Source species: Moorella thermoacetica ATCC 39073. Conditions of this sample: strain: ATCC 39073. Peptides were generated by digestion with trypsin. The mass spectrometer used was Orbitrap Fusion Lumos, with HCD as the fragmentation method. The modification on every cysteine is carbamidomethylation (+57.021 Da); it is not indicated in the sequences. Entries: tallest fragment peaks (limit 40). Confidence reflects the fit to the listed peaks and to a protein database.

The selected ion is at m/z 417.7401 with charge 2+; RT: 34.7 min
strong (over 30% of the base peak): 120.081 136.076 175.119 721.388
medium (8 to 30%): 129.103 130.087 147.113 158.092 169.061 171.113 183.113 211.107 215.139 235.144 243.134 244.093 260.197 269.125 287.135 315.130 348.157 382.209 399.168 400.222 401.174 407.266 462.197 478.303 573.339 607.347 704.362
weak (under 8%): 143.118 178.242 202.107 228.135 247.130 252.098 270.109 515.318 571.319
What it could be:
1) LNEAFIK - 0.99
PTMs: none
Molecular formula: C39H63N9O11
Precursor mass error: +1.1 ppm
Matched intensity: 40%
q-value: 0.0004
Observed mass: 833.466 Da
Stretches of unproven order: none
Peak identities: 120.08: imm. F, 721.39: y6, 315.13: int NEA, 147.11: y1, 704.36: y6-17, 607.35: y5, 129.10: y1-18, 260.20: y2, 478.30: y4, 462.20: int NEAF, 407.27: y3, 130.09: y1-17, 348.16: int EAF, 211.11: b2-17, 228.14: b2